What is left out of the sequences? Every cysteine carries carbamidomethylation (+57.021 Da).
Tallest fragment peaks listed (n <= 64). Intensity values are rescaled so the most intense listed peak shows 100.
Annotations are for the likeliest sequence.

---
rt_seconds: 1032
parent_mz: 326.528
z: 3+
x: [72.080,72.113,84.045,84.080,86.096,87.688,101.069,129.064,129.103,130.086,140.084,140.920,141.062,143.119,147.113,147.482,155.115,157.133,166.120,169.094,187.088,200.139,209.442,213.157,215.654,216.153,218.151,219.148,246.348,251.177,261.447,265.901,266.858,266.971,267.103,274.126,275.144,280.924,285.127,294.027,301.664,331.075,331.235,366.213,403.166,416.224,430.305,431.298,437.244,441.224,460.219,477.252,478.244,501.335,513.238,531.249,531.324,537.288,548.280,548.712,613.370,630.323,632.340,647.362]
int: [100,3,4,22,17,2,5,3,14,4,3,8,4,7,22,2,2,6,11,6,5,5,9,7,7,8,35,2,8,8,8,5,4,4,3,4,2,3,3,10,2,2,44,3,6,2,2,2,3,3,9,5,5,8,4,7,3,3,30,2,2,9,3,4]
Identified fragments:
147.113 → y1 +K
218.151 → y2 +A
331.235 → y3 +I
166.120 → y3^2+
430.305 → y4 +V
215.654 → y4^2+
501.335 → y5 +A
251.177 → y5^2+
477.252 → b4
548.280 → b5 +A
647.362 → b6 +V
129.103 → y1-H2O
130.086 → y1-NH3
200.139 → y2-H2O
275.144 → b2-NH3
460.219 → b4-NH3
531.249 → b5-NH3
630.323 → b6-NH3
72.080 → immonium V
84.045 → immonium Q-NH3
84.080 → immonium K-NH3
86.096 → immonium L/I
Peptide: KYGQAVIAK
Match confidence: strong
Bond coverage: 5 of 8
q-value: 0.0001
Source protein: Uncharacterized protein (HFX_2807, I3R8C0)
Protein positions: 18-26
Species: Haloferax mediterranei
Observed mass: 976.562 Da

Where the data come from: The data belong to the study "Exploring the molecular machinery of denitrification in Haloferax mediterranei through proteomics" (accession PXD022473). The sample was sourced from Haloferax mediterranei ATCC 33500. Protein cleavage by trypsin. Peptide fragmentation: CID.